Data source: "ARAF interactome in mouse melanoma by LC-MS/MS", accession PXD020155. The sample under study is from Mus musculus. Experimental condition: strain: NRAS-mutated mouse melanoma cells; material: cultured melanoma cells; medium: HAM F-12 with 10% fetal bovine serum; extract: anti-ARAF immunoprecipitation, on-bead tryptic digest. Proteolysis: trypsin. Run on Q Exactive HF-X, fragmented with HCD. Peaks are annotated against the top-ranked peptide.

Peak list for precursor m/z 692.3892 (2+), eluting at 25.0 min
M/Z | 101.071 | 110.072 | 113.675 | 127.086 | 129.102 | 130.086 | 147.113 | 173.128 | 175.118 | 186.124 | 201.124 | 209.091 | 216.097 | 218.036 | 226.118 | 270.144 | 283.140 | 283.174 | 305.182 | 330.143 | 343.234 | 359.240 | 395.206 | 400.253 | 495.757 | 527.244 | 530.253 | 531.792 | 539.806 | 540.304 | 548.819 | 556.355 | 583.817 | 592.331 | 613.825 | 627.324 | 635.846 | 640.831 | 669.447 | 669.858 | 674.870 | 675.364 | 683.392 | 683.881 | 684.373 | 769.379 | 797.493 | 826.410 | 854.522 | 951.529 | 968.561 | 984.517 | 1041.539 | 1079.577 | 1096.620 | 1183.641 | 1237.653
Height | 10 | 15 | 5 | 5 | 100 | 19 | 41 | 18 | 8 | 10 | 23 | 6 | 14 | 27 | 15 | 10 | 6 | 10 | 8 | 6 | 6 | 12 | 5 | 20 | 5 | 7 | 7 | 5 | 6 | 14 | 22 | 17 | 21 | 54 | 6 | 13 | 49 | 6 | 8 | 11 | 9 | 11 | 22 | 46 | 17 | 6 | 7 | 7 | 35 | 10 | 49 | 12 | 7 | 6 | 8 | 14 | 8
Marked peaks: 101.07 Imm-Q; 129.10 y1-H2O; 130.09 y1-NH3; 147.11 y1; 173.13 a2; 201.12 b2; 216.10 internal-SQ; 270.14 b3-H2O; 330.14 internal-SQN; 343.23 y3; 400.25 y4; 530.25 b5; 540.30 y10-NH3^2; 548.82 y10^2; 556.36 y5; 583.82 y11-NH3^2; 592.33 y11^2; 627.32 y12-NH3^2; 635.85 y12^2; 669.45 y6; 683.39 p-H2O^2; 683.88 p-NH3^2; 797.49 y7; 854.52 y8; 951.53 y9-NH3; 968.56 y9; 984.52 b9; 1041.54 b10; 1079.58 y10-NH3; 1096.62 y10; 1183.64 y11; 1237.65 b12
Peptide matches:
1. LSSQNGQLRGPVK	99%
Mass error: +0.6 ppm | Share of listed intensity explained: 75% | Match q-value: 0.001 | Cleavage: one end was not made by the enzyme